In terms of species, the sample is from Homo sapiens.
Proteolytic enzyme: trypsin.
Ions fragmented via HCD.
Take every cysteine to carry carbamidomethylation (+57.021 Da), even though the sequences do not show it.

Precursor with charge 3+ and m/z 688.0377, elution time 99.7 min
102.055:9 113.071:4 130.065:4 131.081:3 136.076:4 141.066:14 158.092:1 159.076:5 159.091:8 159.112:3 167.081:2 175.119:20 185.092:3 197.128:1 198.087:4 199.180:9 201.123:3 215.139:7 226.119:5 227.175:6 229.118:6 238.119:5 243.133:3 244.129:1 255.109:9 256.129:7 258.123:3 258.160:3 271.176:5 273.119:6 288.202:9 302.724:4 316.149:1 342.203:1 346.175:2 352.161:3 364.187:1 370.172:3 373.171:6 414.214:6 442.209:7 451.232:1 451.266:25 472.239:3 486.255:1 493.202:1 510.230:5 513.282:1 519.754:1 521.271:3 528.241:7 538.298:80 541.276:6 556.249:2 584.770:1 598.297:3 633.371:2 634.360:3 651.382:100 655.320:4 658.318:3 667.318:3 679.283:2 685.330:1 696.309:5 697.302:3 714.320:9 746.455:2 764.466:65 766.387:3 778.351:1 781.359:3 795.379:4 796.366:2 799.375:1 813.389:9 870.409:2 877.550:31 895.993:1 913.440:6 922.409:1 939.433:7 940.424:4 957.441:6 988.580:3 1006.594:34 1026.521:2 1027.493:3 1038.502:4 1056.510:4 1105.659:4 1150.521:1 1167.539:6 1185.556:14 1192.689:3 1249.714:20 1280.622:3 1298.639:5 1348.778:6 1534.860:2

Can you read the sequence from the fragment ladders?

The precursor appears at m/z 688.0377 with charge 3+; its neutral mass is 2061.091 Da.

The y series goes from the C-terminus, and its starting value is water plus a proton (19.018):
y1 175.119: +156.101 = R
y2 288.202: +113.083 = L/I
y3 451.266: +163.064 = Y
y4 538.298: +87.032 = S
y5 651.382: +113.084 = L/I
y6 764.466: +113.084 = L/I
y7 877.550: +113.084 = L/I
y8 1006.594: +129.044 = E
y9 1105.659: +99.065 = V
y10 1192.689: +87.030 = S
y11 1249.714: +57.025 = G
y12 1348.778: +99.064 = V
y13 1534.860: +186.082 = W
From the final y ion to the whole peptide (MH+): 527.24 = an unresolved gap

From the N-terminus, the b series, with one proton (1.007) as its origin:
b2 159.076: +158.069 = a gap that may be A + S, or G + T (this step gives no order)
b3 273.119: +114.043 = N
b4 370.172: +97.053 = P
b6 528.241: +158.069 = a gap that may be A + S, or G + T (this step gives no order)
b7 714.320: +186.079 = W
b8 813.389: +99.069 = V
b9 870.409: +57.020 = G
b10 957.441: +87.032 = S
b11 1056.510: +99.069 = V
b12 1185.556: +129.046 = E
b13 1298.639: +113.083 = L/I

Result: [158.069 Da]NP[158.069 Da]WVGSVELLLSYLR, incomplete where a mass is shown. L = Leu or Ile.

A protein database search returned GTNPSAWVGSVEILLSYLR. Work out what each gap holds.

The gap of 158.069 is GT, calculated 158.069.
The gap of 158.069 is SA, calculated 158.069.
Peptide mass: 2061.089 Da (calculated).

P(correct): 99%
What each peak is: {"imm(E)": 102.055, "a2": 131.081, "imm(Y)": 136.076, "b2-H2O": 141.066, "y1-NH3": 158.092, "b2": 159.076, "imm(W)": 159.091, "internal PS-H2O": 167.081, "y1": 175.119, "internal PS": 185.092, "internal IL-CO": 199.180, "internal LS": 201.123, "internal EI-CO": 215.139, "internal VGS-H2O": 226.119, "internal IL": 227.175, "internal VE": 229.118, "internal PSA-H2O": 238.119, "internal EI": 243.133, "internal VGS": 244.129, "b3-H2O": 255.109, "internal PSA": 256.129, "internal AW": 258.123, "y2-NH3": 271.176, "b3": 273.119, "y2": 288.202, "internal SVE": 316.149, "internal VEI": 342.203, "internal LSY-H2O": 346.175, "b4-H2O": 352.161, "internal LSY": 364.187, "b4": 370.172, "internal GSVE": 373.171, "internal AWVG": 414.214, "internal PSAW": 442.209, "y3": 451.266, "b6-H2O": 510.230, "y4-NH3": 521.271, "b6": 528.241, "y4": 538.298, "internal PSAWV": 541.276, "internal PSAWVG": 598.297, "y5-H2O": 633.371, "y5-NH3": 634.360, "y5": 651.382, "b7-H2O": 696.309, "b7": 714.320, "y6-H2O": 746.455, "y6": 764.466, "b8-H2O": 795.379, "b8-NH3": 796.366, "b8": 813.389, "b9": 870.409, "y7": 877.550, "b10-H2O": 939.433, "b10-NH3": 940.424, "b10": 957.441, "y8-H2O": 988.580, "y8": 1006.594, "b11-H2O": 1038.502, "b11": 1056.510, "y9": 1105.659, "b12-H2O": 1167.539, "b12": 1185.556, "y10": 1192.689, "y11": 1249.714, "b13-H2O": 1280.622, "b13": 1298.639, "y12": 1348.778, "y13": 1534.860}